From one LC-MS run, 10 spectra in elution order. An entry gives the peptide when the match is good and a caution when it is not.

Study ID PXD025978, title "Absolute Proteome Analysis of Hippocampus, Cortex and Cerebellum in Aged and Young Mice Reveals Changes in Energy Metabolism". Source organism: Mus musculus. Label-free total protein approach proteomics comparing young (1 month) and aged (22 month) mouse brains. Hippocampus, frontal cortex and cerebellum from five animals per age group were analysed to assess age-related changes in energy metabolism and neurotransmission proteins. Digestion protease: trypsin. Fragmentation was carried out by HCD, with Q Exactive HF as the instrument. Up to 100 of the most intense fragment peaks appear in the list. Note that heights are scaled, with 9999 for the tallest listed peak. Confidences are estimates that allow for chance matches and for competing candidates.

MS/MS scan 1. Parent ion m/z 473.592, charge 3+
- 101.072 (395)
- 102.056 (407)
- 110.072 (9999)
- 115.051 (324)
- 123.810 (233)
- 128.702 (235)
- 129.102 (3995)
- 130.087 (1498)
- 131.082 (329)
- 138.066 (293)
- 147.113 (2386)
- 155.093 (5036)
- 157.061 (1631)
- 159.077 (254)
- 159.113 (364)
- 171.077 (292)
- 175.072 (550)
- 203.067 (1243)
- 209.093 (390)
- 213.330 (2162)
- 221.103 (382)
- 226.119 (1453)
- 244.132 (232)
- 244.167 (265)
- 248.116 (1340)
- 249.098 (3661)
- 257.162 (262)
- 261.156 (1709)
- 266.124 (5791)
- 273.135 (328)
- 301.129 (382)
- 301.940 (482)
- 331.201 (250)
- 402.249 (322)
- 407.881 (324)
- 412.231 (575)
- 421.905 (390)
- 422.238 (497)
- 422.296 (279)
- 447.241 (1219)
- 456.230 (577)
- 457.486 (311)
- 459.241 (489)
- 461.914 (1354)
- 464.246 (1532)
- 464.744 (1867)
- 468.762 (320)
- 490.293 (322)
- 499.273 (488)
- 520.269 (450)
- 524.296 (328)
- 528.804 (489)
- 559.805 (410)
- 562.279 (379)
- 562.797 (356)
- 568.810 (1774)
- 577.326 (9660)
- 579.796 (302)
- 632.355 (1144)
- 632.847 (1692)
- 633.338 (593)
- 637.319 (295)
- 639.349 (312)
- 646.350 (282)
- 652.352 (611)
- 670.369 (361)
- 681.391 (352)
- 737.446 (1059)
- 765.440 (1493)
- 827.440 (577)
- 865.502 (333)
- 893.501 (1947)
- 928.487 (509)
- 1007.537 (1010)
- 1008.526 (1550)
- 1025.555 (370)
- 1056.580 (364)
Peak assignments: 147.113 y1, 261.156 y2, 131.082 y2++, 528.804 y10++, 577.326 y11++, 266.124 b2, 459.241 b9++, 129.102 y1-H2O, 130.087 y1-NH3, 244.132 y2-NH3, 568.810 y11-NH3++, 632.847 y12-NH3++, 248.116 b2-H2O, 249.098 b2-NH3, 115.051 int(GG), 226.119 int(QP), 524.296 int(PGGGRV), 101.072 Imm-Q, 110.072 Imm-H
Rank 1: HQPGGGRVQIQNK (prob. 75%)

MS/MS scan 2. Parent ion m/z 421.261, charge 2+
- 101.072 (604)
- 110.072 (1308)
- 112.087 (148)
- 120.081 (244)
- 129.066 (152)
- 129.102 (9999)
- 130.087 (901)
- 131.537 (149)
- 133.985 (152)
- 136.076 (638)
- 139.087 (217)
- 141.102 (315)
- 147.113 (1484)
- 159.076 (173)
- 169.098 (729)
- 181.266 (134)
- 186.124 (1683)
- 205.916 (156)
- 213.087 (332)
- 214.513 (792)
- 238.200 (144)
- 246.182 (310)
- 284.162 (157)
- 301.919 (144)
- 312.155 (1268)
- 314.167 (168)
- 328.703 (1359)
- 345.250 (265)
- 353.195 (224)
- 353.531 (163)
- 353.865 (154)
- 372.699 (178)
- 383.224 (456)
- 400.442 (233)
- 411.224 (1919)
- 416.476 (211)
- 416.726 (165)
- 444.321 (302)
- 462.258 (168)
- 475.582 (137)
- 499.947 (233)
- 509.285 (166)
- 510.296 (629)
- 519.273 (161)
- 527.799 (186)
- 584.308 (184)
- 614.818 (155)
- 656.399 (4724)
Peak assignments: 147.113 y1, 246.182 y2, 345.250 y3, 444.321 y4, 656.399 y6, 328.703 y6++, 186.124 b2, 129.102 y1-H2O, 130.087 y1-NH3, 169.098 b2-NH3, 312.155 int(PDV), 411.224 int(PDVV), 510.296 int(PDVVV)
Rank 1: GKPDVVVK (prob. 85%)
Formula: C38H68N10O11; Protein's organism: Mus musculus

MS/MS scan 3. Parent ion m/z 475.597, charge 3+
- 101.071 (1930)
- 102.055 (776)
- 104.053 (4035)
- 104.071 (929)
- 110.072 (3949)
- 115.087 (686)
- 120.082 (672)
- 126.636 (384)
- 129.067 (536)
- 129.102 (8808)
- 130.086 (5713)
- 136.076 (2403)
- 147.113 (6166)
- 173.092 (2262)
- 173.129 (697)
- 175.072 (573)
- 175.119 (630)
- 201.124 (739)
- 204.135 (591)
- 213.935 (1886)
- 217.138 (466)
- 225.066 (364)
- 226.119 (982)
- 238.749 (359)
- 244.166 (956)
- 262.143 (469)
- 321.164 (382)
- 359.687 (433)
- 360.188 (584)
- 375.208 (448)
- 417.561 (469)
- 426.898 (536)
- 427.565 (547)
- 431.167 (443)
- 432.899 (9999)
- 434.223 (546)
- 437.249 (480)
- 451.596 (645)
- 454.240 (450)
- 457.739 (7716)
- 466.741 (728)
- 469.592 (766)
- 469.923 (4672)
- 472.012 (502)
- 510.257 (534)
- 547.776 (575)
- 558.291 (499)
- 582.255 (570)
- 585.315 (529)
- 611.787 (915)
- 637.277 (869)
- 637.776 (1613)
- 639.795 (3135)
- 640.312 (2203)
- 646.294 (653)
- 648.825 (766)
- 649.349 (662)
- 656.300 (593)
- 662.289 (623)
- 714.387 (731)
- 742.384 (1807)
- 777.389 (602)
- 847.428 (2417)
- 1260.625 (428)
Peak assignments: no ion series assigned
Rank 1: none found

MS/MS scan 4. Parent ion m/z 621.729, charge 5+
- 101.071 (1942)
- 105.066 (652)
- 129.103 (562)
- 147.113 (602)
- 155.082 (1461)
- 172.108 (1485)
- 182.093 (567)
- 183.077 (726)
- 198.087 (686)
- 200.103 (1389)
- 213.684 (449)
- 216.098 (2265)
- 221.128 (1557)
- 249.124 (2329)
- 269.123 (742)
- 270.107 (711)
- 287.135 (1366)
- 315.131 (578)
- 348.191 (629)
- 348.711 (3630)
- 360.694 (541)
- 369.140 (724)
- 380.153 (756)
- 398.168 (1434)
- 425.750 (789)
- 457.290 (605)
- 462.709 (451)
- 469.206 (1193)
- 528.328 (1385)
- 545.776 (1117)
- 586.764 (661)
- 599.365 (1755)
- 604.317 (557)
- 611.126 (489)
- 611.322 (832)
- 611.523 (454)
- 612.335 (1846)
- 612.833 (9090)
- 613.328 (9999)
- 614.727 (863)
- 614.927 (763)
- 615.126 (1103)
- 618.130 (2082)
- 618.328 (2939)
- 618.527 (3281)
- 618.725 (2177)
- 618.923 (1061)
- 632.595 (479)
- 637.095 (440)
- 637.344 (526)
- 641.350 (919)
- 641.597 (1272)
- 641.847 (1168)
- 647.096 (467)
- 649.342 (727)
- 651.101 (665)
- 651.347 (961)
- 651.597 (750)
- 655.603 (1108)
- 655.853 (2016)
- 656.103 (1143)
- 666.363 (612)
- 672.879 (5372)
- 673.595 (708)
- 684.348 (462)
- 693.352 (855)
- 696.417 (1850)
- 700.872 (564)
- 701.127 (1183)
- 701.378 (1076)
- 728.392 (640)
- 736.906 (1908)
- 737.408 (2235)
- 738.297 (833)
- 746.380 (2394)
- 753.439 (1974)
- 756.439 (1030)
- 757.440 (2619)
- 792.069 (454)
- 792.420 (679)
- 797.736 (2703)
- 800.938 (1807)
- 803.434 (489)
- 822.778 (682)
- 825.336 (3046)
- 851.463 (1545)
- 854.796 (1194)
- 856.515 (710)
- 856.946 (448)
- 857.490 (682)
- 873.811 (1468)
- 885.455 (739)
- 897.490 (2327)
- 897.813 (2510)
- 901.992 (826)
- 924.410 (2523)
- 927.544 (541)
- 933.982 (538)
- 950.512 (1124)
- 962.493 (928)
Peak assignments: no ion series assigned
Rank 1: not identified

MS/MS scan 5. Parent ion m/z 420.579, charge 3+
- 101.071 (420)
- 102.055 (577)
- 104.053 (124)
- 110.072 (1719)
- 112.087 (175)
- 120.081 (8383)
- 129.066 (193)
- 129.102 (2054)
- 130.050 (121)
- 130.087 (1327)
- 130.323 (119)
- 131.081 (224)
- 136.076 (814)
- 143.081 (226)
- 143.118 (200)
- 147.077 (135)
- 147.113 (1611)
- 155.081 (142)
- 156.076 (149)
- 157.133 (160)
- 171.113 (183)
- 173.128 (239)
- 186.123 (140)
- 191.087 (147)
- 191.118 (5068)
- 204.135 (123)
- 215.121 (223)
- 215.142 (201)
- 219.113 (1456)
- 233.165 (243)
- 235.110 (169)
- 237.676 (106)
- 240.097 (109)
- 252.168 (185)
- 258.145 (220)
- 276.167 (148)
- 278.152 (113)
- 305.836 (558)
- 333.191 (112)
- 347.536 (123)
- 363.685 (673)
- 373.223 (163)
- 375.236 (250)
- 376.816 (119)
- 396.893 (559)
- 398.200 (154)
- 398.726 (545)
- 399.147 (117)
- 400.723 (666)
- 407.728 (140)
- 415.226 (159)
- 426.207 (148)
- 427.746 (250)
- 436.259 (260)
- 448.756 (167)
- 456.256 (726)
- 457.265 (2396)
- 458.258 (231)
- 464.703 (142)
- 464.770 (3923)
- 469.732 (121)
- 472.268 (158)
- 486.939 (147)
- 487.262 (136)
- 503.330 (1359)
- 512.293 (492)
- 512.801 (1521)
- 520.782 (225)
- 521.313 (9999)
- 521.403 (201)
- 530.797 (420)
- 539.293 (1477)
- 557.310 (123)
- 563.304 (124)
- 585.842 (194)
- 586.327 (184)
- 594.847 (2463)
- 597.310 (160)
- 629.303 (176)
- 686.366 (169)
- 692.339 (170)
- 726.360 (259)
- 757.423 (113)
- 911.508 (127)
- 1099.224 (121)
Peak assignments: 147.113 y1, 503.330 y4, 252.168 y4++, 436.259 y7++, 464.770 y8++, 521.313 y9++, 594.847 y10++, 219.113 b2, 557.310 b10++, 129.102 y1-H2O, 130.087 y1-NH3, 427.746 y7-NH3++, 911.508 y8-NH3, 456.256 y8-NH3++, 512.801 y9-NH3++, 585.842 y10-H2O++, 586.327 y10-NH3++, 191.118 a2, 143.118 int(LG-CO), 155.081 int(GP), 171.113 int(LG), 426.207 int(GPRD), 112.087 Imm-R-NH3, 120.081 Imm-F
Rank 1: AFLGPRDTRVK (prob. 95%)
Formula: C56H94N18O15; Protein's organism: Mus musculus

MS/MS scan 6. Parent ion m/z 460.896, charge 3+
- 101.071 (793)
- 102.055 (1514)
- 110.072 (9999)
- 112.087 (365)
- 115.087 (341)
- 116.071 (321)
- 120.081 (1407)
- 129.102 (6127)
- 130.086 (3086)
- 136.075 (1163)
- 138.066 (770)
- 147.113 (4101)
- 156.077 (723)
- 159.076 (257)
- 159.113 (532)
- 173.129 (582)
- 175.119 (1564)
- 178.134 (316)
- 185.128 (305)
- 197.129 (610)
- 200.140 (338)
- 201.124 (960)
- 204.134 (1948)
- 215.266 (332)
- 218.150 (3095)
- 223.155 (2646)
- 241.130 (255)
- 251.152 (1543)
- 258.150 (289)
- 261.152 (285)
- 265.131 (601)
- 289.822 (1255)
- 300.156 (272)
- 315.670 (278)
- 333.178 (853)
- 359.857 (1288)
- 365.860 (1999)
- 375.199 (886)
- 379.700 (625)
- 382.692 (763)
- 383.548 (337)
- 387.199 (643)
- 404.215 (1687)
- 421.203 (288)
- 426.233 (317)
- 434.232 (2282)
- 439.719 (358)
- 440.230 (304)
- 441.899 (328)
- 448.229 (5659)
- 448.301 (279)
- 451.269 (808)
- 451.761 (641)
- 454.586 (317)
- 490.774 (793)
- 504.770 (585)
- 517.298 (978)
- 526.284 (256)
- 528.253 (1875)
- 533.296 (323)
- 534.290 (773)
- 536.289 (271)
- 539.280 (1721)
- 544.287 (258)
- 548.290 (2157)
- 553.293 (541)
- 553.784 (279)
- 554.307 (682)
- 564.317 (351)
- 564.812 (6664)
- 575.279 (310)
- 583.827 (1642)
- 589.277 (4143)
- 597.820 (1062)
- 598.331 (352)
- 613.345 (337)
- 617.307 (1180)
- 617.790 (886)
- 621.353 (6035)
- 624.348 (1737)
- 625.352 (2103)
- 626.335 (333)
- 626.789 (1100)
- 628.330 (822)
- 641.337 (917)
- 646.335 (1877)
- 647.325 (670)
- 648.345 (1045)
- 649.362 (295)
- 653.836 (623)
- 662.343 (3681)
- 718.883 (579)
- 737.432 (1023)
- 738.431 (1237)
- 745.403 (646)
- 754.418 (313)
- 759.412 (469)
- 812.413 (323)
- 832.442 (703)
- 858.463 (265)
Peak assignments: 147.113 y1, 204.134 y2, 382.692 y7++, 617.307 b5, 589.277 b10++, 617.790 b11++, 129.102 y1-H2O, 130.086 y1-NH3, 544.287 y5-H2O, 241.130 b2-NH3, 300.156 b5-H2O++, 112.087 Imm-R-NH3
Rank 1: TRMLDCVRSDGK (prob. 30%)
Probable second peptide in the scan: RTESRQHLSVELADAK, 4+, precursor 460.75. Ions: 218.150 y2, 333.178 y3, 387.199 b3, 404.215 y4, 517.298 y5, 832.442 y8

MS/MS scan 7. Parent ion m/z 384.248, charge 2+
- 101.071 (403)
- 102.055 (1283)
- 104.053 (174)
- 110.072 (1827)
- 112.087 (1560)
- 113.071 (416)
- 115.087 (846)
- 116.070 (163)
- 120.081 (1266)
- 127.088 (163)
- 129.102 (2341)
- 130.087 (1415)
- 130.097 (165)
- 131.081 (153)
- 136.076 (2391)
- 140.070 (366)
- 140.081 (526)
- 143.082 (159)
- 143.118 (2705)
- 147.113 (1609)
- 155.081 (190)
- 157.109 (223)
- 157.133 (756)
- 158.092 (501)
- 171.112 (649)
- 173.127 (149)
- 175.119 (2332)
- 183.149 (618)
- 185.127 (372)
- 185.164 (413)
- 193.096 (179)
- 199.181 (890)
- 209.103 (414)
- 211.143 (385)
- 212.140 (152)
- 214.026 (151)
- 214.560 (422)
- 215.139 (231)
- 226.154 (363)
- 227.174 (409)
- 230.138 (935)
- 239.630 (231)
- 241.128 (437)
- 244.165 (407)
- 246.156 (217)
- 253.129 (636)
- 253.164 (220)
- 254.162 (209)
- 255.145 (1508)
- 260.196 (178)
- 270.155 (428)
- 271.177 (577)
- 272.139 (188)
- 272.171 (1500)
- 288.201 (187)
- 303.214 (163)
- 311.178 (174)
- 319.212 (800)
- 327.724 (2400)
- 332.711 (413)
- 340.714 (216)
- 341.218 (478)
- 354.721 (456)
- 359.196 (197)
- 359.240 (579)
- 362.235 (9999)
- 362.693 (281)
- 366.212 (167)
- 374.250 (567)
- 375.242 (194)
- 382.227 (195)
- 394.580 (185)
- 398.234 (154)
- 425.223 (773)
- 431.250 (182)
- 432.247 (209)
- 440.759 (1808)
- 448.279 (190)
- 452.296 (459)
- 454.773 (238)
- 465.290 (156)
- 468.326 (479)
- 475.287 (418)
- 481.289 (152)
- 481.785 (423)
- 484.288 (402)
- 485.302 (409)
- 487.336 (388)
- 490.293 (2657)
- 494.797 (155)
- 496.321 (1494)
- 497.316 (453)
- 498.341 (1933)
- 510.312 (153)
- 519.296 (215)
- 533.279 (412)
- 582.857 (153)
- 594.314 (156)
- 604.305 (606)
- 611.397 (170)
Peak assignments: no ion series assigned
Rank 1: no confident match

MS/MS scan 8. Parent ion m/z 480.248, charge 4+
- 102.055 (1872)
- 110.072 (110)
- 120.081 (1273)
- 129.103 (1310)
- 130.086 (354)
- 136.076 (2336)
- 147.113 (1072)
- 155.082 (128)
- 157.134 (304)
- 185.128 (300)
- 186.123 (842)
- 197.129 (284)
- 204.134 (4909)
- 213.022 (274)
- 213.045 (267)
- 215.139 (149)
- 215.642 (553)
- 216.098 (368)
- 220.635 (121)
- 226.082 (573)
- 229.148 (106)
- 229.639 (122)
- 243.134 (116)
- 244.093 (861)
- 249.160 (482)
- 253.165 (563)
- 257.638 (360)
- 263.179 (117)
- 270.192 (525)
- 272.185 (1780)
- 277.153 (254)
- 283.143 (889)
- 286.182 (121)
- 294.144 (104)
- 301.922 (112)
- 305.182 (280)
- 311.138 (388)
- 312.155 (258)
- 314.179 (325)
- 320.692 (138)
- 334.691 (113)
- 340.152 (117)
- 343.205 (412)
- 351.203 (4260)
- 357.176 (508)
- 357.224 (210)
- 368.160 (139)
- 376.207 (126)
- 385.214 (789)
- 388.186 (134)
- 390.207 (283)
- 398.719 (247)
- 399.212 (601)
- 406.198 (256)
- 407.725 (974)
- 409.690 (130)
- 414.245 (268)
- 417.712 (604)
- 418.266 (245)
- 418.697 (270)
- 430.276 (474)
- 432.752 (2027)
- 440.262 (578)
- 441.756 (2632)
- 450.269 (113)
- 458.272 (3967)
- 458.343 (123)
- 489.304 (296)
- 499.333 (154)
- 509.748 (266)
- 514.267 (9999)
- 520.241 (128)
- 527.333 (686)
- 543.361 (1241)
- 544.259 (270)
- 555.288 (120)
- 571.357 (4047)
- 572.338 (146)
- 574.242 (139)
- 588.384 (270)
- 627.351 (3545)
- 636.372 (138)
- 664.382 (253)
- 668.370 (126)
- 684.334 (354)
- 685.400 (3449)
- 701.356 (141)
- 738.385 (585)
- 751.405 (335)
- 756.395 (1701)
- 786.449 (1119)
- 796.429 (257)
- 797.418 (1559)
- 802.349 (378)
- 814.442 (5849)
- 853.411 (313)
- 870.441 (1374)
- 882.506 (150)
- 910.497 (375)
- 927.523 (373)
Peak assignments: no ion series assigned
Rank 1: unassigned

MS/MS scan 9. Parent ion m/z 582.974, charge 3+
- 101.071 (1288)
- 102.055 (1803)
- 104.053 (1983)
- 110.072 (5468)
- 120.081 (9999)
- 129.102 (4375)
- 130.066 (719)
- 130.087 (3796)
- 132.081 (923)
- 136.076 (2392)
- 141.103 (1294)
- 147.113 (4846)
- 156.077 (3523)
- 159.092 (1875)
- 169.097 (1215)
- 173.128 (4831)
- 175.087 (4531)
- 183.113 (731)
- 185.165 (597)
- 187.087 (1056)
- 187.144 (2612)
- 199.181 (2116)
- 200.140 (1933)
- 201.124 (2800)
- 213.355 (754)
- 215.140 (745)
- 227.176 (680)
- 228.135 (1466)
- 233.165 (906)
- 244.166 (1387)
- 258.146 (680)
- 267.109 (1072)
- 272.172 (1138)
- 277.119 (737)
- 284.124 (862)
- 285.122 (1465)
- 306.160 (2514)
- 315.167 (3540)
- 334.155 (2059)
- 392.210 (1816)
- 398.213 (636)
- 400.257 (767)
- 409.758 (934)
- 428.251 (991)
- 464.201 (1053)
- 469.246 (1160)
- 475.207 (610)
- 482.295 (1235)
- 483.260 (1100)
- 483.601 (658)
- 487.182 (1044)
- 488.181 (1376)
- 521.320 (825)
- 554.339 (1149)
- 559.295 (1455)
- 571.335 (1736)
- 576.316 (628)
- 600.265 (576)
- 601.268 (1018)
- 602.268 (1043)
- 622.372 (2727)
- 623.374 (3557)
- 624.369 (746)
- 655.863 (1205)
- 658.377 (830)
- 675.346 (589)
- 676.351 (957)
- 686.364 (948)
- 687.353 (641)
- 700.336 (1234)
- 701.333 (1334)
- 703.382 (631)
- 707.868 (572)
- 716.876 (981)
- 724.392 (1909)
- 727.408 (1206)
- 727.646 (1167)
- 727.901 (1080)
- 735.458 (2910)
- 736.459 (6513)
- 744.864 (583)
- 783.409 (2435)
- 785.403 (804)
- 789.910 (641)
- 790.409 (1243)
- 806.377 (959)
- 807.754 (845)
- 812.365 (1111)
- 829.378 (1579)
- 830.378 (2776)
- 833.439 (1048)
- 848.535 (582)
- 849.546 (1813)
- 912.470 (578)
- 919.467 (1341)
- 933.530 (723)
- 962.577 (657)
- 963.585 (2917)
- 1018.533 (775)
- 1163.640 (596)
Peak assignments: 147.113 y1, 409.758 y7++, 933.530 y8, 1163.640 y10, 655.863 y11++, 724.392 y12++, 483.260 y12+++, 789.910 y13++, 559.295 y14+++, 169.097 b2, 129.102 y1-H2O, 130.087 y1-NH3, 141.103 a2, 104.053 Imm-M, 110.072 Imm-H, 120.081 Imm-F
Rank 1: APMHFMVDTLRSTLK (prob. 90%)
Formula: C77H127N21O21S2; Protein's organism: Mus musculus
Probable second peptide in the scan: SLNILTAFRK, 2+, precursor 581.85. Ions: 201.124 b2, 315.167 b3, 428.251 b4, 521.320 y4, 848.535 y7, 962.577 y8

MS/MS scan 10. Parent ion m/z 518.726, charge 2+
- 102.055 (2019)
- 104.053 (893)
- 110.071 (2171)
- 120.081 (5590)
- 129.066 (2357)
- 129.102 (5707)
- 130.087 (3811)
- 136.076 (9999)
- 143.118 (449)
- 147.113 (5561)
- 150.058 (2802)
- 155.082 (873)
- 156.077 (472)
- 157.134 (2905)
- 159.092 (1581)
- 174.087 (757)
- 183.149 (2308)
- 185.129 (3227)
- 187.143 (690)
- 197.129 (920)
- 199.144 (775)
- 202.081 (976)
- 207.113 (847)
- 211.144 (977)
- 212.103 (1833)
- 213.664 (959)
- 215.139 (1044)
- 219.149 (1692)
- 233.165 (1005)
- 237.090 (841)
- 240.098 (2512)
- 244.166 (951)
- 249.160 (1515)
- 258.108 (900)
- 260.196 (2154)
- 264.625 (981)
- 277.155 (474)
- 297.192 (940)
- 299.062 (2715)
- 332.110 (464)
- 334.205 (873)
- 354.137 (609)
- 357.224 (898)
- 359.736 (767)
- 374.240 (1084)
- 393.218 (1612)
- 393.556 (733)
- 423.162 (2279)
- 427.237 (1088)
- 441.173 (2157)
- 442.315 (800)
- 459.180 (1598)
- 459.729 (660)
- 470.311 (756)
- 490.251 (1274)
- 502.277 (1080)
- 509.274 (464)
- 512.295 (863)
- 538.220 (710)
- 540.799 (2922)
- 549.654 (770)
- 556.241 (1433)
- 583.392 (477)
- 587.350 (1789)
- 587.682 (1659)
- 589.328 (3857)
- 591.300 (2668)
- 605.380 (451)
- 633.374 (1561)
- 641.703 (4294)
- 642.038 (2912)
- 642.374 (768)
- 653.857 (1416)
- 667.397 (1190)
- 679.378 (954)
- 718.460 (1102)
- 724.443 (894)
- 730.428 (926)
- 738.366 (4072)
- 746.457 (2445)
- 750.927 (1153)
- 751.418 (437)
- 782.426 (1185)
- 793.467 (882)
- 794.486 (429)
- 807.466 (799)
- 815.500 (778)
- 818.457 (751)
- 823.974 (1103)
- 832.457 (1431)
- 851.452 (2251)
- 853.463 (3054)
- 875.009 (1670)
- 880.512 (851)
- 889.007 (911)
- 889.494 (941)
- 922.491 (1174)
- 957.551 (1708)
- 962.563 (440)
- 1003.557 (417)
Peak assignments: no ion series assigned
Rank 1: not identified
Some peaks fit a peptide that may have been co-isolated: LAIFTDDIK, 2+, precursor 518.29. Ions: 147.113 y1, 185.129 b2, 260.196 y2, 490.251 y4, 591.300 y5, 738.366 y6, 851.452 y7, 922.491 y8